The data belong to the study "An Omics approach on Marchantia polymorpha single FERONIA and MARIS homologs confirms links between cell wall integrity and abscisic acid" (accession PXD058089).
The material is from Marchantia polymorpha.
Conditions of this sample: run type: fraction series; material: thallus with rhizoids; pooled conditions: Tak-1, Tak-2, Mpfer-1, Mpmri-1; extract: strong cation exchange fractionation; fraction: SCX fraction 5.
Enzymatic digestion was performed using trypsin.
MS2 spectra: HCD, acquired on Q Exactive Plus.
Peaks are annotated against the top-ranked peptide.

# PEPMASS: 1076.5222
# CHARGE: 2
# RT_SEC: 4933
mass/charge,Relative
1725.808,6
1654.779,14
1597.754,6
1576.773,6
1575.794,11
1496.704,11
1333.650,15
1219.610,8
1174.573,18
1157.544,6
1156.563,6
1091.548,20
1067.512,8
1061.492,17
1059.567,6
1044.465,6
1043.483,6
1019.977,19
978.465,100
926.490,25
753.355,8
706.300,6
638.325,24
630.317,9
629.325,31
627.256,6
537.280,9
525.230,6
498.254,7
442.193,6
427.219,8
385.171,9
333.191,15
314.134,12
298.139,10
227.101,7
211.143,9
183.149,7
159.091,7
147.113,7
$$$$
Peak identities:
147.11: y1
333.19: y2
537.28: y4
638.33: y5
753.36: y6
978.47: y8
1091.55: y9
1219.61: y10
1333.65: y11
1496.70: y12
1597.75: y13
1654.78: y14
1725.81: y15
1019.98: y18++
211.14: b2
427.22: b4
498.25: b5
1061.49: b10
1174.57: b11
1043.48: b10-H2O
1044.47: b10-NH3
1156.56: b11-H2O
1157.54: b11-NH3
183.15: a2
1067.51: p-H2O++
314.13: int PTD
385.17: int PTDA
442.19: int PQDT
159.09: imm(W)
Best candidate: IPTDAGTYNQLPQDTGFWK
Estimated probability: 99%
Modifications: none; Molecular formula: C98H142N24O31; Monoisotopic mass: 2151.0273 Da; Precursor mass error: +1.2 ppm; Backbone bonds with an ion: 15 of 18; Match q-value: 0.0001; Protein: Beta-amylase (AXG93_4346s1230, A0A176WRX4); Taxon: Marchantia polymorpha; Precursor neutral mass: 2151.030 Da